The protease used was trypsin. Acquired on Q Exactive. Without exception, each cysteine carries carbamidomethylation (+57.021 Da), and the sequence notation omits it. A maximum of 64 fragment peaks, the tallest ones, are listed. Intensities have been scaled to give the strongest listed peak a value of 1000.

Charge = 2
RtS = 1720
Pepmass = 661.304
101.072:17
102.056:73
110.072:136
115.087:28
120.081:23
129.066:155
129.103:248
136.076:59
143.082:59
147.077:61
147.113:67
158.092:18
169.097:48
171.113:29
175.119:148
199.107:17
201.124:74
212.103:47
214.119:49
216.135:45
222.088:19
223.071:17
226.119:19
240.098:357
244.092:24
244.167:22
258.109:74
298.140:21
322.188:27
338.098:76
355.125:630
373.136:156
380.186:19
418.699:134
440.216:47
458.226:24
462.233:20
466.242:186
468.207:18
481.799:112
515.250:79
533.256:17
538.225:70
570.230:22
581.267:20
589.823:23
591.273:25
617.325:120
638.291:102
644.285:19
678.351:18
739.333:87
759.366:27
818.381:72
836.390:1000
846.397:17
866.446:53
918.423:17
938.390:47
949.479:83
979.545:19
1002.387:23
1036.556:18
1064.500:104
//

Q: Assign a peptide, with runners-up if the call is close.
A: EQDLPTGDGYAR (99%)

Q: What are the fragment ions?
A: 175.119 y1, 466.242 y4, 581.267 y5, 638.291 y6, 739.333 y7, 836.390 y8, 418.699 y8 2+, 949.479 y9, 1064.500 y10, 258.109 b2, 373.136 b3, 158.092 y1-NH3, 818.381 y8-H2O, 240.098 b2-H2O, 355.125 b3-H2O, 468.207 b4-H2O, 102.056 a1, 171.113 int PT-CO, 199.107 int PT, 244.092 int QD, 101.072 imm Q, 136.076 imm Y

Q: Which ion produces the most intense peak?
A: It is y8 at m/z 836.390: the last 8 residues (PTGDGYAR), charge 1+.

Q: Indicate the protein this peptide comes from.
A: Zinc metalloprotease (Pden_3998, A1B970), residues 281 to 292.

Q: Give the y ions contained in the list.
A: y1, y4, y5, y6, y7, y8, y9 and y10.